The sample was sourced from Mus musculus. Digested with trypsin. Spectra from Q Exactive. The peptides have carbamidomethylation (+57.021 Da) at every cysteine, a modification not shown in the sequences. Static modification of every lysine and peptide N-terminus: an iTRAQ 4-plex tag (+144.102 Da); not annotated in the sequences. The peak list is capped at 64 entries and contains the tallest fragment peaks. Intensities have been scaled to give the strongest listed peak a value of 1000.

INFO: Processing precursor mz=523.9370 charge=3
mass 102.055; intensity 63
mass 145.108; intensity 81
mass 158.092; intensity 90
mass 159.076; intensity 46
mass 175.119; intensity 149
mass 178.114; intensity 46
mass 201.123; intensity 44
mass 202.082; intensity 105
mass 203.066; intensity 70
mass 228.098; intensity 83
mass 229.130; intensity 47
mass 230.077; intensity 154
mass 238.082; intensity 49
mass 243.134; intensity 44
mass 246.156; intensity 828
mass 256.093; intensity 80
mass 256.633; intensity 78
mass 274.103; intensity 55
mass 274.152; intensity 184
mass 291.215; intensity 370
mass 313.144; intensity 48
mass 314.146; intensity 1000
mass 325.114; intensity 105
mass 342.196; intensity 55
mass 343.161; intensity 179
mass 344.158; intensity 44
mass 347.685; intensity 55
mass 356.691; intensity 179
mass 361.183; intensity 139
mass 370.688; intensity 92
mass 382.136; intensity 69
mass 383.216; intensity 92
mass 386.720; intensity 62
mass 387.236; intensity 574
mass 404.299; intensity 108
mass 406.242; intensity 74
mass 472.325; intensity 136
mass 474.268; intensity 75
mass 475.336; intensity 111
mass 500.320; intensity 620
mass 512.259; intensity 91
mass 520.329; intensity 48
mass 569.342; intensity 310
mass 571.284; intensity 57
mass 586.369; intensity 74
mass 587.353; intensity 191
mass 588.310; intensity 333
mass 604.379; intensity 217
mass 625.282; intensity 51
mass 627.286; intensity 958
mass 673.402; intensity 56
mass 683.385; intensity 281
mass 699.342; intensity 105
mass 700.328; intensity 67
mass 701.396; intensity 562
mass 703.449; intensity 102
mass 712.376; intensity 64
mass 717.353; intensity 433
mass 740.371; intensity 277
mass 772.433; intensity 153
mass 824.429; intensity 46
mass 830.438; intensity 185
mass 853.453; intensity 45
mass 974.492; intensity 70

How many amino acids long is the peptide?
Number of residues: 12.

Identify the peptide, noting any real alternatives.
THEDILENLDAR (0.99)

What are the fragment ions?
y1: 175.119
y3: 361.183
y4: 474.268
y5: 588.310
y6: 717.353
y7: 830.438
b1: 246.156
b2: 383.216
b3: 512.259
b3++: 256.633
b4: 627.286
b4++: 314.146
b5: 740.371
b5++: 370.688
b6: 853.453
y1-NH3: 158.092
y2-NH3: 229.130
y3-NH3: 344.158
y5-NH3: 571.284
y6-H2O: 699.342
y6-NH3: 700.328
a5: 712.376
int LE: 243.134
int NLD: 343.161
int HED: 382.136
imm. E: 102.055
whole tag: 145.108

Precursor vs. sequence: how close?
The calculated m/z is 523.9378, so the error is -1.6 ppm.

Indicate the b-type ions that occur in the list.
b1, b2, b3, b4, b5 and b6.

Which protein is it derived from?
3-mercaptopyruvate sulfurtransferase (Mpst, Q99J99), residues 165 to 176.

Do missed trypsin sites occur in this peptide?
It has none.